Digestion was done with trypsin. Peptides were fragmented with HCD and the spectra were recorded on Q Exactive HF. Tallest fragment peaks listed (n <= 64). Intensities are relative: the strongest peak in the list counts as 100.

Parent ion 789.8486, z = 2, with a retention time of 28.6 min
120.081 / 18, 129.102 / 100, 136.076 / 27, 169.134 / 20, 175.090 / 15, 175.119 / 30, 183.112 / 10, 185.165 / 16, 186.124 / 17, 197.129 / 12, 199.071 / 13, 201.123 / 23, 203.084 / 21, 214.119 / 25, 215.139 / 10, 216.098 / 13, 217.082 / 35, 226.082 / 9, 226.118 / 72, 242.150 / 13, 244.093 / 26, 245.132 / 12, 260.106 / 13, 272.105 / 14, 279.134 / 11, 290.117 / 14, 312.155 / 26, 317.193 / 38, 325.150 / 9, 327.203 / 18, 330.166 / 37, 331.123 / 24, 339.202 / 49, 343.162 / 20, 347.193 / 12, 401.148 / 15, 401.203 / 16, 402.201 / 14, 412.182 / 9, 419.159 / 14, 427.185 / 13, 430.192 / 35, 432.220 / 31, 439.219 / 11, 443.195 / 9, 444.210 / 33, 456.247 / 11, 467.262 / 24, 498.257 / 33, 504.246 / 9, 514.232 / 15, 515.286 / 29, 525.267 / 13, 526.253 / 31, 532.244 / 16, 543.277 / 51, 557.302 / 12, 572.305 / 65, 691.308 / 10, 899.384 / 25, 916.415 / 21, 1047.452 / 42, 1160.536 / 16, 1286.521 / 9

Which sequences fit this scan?
MASELMQPSGDDAAR (99%)

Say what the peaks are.
175.090 a2, 175.119 y1, 203.084 b2, 272.105 b3-H2O, 290.117 b3, 312.155 int SEL-H2O, 317.193 y3, 330.166 int SEL, 401.148 b4-H2O, 401.203 int ASEL, 419.159 b4, 432.220 y4, 504.246 a5, 514.232 b5-H2O, 532.244 b5, 899.384 y9-NH3, 916.415 y9, 1047.452 y10, 1160.536 y11

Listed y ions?
y1, y3, y4, y9, y10 and y11.